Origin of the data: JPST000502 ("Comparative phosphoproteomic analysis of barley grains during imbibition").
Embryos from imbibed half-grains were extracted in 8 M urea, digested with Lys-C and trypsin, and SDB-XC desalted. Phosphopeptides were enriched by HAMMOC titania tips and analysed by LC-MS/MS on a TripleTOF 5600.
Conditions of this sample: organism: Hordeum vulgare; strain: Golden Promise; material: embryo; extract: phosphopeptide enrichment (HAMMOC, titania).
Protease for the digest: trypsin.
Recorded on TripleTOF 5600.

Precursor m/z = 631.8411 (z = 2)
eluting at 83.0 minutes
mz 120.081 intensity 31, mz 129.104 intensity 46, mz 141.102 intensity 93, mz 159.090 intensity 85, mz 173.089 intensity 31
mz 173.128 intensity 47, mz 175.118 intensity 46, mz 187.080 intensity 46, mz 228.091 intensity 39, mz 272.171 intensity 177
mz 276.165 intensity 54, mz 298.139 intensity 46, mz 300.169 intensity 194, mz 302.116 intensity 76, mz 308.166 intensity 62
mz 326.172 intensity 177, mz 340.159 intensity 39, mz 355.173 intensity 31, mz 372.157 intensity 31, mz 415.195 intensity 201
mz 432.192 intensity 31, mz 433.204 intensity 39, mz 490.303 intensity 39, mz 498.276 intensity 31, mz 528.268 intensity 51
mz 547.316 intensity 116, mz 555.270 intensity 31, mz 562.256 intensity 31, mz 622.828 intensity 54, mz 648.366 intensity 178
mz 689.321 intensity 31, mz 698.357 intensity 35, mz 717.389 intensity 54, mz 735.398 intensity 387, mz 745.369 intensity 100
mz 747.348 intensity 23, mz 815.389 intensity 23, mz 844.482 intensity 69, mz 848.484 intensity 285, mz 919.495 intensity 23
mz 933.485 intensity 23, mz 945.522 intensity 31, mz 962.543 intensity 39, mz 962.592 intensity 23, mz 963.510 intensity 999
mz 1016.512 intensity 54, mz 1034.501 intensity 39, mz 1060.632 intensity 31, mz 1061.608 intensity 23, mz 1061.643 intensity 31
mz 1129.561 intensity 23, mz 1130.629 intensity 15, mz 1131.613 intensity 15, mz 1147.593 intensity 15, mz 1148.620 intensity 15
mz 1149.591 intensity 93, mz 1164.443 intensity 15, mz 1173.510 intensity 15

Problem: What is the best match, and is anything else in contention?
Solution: LWDLSTGLTTR, 99%

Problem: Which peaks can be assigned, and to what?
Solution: 175.118 y1; 276.165 y2; 490.303 y4; 547.316 y5; 648.366 y6; 735.398 y7; 848.484 y8; 963.510 y9; 1149.591 y10; 300.169 b2; 415.195 b3; 717.389 y7-18; 698.357 b6-18; 272.171 a2; 622.828 precursor-18^2; 302.116 int(WD); 159.090 imm(W)

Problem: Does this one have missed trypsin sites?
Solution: It has none.

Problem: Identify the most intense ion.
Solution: The peak at m/z 963.510 is the ion y9, which here means the last 9 residues (DLSTGLTTR), charge 1+.

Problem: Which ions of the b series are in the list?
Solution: b2 and b3.

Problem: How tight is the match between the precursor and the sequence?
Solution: With a calculated m/z of 631.8406, the error comes to +0.8 ppm.